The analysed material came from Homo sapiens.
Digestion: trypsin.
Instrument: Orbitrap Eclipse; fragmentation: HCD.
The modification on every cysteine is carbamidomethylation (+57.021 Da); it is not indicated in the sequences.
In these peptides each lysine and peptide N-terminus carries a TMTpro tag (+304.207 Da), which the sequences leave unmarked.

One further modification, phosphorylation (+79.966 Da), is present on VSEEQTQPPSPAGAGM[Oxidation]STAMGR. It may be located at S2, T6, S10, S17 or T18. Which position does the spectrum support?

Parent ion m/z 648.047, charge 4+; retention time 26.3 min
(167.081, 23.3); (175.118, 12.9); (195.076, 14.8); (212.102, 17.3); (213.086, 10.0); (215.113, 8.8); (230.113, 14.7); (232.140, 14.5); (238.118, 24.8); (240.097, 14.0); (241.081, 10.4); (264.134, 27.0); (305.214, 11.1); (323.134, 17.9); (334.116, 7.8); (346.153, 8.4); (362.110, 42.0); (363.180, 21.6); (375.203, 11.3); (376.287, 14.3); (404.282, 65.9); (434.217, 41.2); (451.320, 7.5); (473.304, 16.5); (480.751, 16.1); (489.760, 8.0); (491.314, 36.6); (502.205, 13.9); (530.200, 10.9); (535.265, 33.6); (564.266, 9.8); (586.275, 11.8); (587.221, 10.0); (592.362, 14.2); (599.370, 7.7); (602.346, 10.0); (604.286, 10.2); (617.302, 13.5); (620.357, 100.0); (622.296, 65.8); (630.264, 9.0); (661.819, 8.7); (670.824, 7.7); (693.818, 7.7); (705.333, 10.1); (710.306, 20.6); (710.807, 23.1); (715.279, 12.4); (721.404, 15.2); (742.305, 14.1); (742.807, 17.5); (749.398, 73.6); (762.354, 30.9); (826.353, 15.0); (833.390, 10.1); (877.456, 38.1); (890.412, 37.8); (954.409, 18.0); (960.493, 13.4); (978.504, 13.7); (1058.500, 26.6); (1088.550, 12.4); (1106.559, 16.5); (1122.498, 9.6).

Supporting ion data: y(15)(2+) at 742.305, b(6) at 978.504 and b(7) at 1106.559. Fit: S10, not T6. y(6) at 622.296, y(8) at 826.353 and y(10) at 954.409 can be explained by S10 but not by S17. Checked against b(3) at 620.357, b(4) at 749.398 and b(5) at 877.456: S10 fits, no fit for S2. The residue carrying it is S10: VSEEQTQPPS[Phospho]PAGAGM[Oxidation]STAMGR.

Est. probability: 99%
Marked peaks:
* 175.12 = y(1) +R
* 232.14 = y(2) +G
* 363.18 = y(3) +M
* 434.22 = y(4) +A
* 535.27 = y(5) +T
* 622.30 = y(6) +S
* 826.35 = y(8) +GM[Oxidation]
* 954.41 = y(10) +GA
* 1122.50 = y(12) +PA
* 742.31 = y(15)(2+) +PPS[Phospho]
* 404.28 = b(1) +V
* 491.31 = b(2) +S
* 620.36 = b(3) +E
* 749.40 = b(4) +E
* 877.46 = b(5) +Q
* 978.50 = b(6) +T
* 1106.56 = b(7) +Q
* 215.11 = y(2)-NH3
* 346.15 = y(3)-NH3
* 604.29 = y(6)-H2O
* 705.33 = y(7)-CH4SO
* 762.35 = y(8)-CH4SO
* 833.39 = y(9)-CH4SO
* 890.41 = y(10)-CH4SO
* 1058.50 = y(12)-CH4SO
* 710.31 = y(15)-CH4SO(2+)
* 473.30 = b(2)-H2O
* 602.35 = b(3)-H2O
* 960.49 = b(6)-H2O
* 1088.55 = b(7)-H2O
* 376.29 = a(1)
* 592.36 = a(3)
* 721.40 = a(4)
* 212.10 = int. QT-H2O
* 230.11 = int. QT
* 362.11 = int. PPS[Phospho]
* 530.20 = int. PPS[Phospho]PA
* 587.22 = int. PPS[Phospho]PAG
* 305.21 = cleaved tag
* 710.81 = y(15)-CH4SO(2+) iso1
* 742.81 = y(15)(2+) iso1